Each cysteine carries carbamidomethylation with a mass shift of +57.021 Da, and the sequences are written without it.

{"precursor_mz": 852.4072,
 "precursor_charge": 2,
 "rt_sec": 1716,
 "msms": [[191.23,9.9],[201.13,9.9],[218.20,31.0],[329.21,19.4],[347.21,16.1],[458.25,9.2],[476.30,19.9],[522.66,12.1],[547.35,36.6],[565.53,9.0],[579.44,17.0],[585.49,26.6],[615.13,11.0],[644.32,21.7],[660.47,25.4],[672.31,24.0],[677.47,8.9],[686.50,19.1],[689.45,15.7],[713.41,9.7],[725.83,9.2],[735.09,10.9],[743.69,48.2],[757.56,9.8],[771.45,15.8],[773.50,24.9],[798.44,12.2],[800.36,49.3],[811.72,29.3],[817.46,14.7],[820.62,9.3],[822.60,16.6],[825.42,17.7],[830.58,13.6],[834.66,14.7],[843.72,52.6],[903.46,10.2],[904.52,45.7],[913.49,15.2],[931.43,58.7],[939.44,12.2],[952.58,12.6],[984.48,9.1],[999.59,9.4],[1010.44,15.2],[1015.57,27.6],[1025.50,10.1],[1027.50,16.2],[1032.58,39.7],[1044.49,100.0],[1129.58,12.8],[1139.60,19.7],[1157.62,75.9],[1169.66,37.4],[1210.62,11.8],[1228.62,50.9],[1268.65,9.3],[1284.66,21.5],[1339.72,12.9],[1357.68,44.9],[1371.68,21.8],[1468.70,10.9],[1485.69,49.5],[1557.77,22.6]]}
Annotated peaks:
| m/z | ion |
|---|---|
| 218.20 | y2 |
| 347.21 | y3 |
| 476.30 | y4 |
| 547.35 | y5 |
| 660.47 | y6 |
| 773.50 | y7 |
| 904.52 | y8 |
| 1032.58 | y9 |
| 1169.66 | y10 |
| 585.49 | y10++ |
| 1284.66 | y11 |
| 1371.68 | y12 |
| 686.50 | y12++ |
| 1485.69 | y13 |
| 743.69 | y13++ |
| 672.31 | b6 |
| 800.36 | b7 |
| 931.43 | b8 |
| 1044.49 | b9 |
| 1157.62 | b10 |
| 579.44 | b10++ |
| 1228.62 | b11 |
| 1357.68 | b12 |
| 1557.77 | b14 |
| 329.21 | y3-H2O |
| 458.25 | y4-H2O |
| 1015.57 | y9-NH3 |
| 913.49 | b8-H2O |
| 1027.50 | b9-NH3 |
| 1139.60 | b10-H2O |
| 1210.62 | b11-H2O |
| 1339.72 | b12-H2O |
| 191.23 | a2 |
| 644.32 | a6 |
| 903.46 | a8 |
| 1129.58 | a10 |
| 201.13 | b2-H2O or y2-NH3 |
| 1468.70 | b13-H2O or y13-NH3 |
| 843.72 | p-H2O++ |
Peptide: AFNSDHQMLLAEEAK
Probability correct: 0.99
Elemental formula: C73H114N20O25S
Monoisotopic mass: 1702.7985 Da
Precursor error: +0.8 ppm
Cleavages seen: 13 of 14
Residues the ladder does not order: A1-F2

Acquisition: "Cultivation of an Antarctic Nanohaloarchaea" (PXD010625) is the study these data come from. The sample: run type: fraction series; organism: Candidatus Nanohaloarchaeum antarcticus with Halorubrum lacusprofundi (enrichment co-culture); material: cells (whole cell protein extract); extract: SDS-PAGE gel slice, in-gel trypsin digest; fraction: gel slice below 52 kDa. Proteolytic enzyme: trypsin. The mass spectrometer used for acquisition was Orbitrap Fusion Lumos. Fragment tolerance: 0.5 m/z.